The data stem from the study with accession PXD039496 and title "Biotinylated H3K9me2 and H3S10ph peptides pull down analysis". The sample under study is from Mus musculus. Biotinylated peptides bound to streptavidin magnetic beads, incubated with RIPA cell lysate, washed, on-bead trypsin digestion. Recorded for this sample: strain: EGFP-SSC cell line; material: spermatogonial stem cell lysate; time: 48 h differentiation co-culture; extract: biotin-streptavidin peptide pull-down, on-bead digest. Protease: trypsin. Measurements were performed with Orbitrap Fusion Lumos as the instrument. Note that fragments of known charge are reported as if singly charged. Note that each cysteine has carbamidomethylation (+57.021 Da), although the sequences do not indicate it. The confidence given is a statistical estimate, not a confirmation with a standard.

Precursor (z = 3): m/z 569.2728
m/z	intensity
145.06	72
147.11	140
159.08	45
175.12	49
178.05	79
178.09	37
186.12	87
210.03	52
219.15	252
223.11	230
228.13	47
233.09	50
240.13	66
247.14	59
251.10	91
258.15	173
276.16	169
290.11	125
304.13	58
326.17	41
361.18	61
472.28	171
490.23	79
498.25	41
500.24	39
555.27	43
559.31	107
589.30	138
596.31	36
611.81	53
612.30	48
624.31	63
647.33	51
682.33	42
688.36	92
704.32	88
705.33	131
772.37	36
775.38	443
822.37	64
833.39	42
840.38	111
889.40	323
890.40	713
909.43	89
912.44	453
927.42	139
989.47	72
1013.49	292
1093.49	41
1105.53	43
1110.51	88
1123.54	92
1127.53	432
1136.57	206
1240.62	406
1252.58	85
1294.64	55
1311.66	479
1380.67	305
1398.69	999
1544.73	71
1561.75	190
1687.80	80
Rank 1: GSYSALNTHSESPVEK - very strong
Mods: none; Calculated mass: 1704.7955 Da; From protein: Protein RRP5 homolog (Pdcd11, Q6NS46); Location: 1138-1153; Taxon: Mus musculus; Neutral mass: 1704.797 Da; Residues whose order the peaks leave open: G1-S2, P13-V14
Explained peaks:
145.06  b2
147.11  y1
159.08  int SA
223.11  int SY-CO
228.13  int LN
233.09  int SY-H2O
251.10  int SY
258.15  y2-H2O
276.16  y2
290.11  b3-H2O
326.17  int PVE
472.28  y4
498.25  y9-H2O^2+
555.27  y10-H2O^2+
559.31  y5
611.81  y11-H2O^2+
612.30  y11-NH3^2+
647.33  y12-H2O^2+
688.36  y6
772.37  y14-H2O^2+
775.38  y7
912.44  y8
1013.49  y9
1110.51  y10-NH3
1127.53  y10
1240.62  y11
1294.64  y12-NH3
1311.66  y12
1380.67  y13-H2O
1398.69  y13
1544.73  y14-NH3
1561.75  y14